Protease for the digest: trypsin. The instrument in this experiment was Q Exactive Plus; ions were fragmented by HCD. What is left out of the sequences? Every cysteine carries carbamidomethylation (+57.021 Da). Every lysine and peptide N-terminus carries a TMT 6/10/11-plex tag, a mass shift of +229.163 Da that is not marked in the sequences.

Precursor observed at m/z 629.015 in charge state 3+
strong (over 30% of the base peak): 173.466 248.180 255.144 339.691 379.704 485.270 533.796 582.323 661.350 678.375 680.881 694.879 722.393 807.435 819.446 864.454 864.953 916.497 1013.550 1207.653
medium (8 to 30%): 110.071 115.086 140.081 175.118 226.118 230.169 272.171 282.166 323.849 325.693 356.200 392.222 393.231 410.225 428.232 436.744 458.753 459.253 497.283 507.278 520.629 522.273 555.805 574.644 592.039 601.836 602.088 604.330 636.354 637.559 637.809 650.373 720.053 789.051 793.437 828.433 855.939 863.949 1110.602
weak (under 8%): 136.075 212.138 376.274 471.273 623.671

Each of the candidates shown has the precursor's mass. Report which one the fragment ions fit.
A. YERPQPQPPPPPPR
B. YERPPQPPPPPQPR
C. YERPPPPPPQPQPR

Selected: C, YERPPPPPPQPQPR.

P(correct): 99%
Peak identities: 175.118 (y1 +R), 272.171 (y2 +P), 497.283 (y4 +PQ), 722.393 (y6 +PQ), 819.446 (y7 +P), 410.225 (y7²⁺), 916.497 (y8 +P), 458.753 (y8²⁺), 1013.550 (y9 +P), 507.278 (y9²⁺), 1110.602 (y10 +P), 555.805 (y10²⁺), 1207.653 (y11 +P), 604.330 (y11²⁺), 393.231 (b1 +Y), 522.273 (b2 +E), 678.375 (b3 +R), 339.691 (b3²⁺), 436.744 (b5²⁺ +PP), 485.270 (b6²⁺ +P), 533.796 (b7²⁺ +P), 582.323 (b8²⁺ +P), 694.879 (b10²⁺ +PQ), 807.435 (b12²⁺ +PQ), 255.144 (y2-NH3), 661.350 (b3-NH3), 379.704 (b4-NH3²⁺), 428.232 (b5-NH3²⁺), 226.118 (int(PQ)), 136.075 (imm Y), 230.169 (intact tag), 459.253 (y8²⁺+i)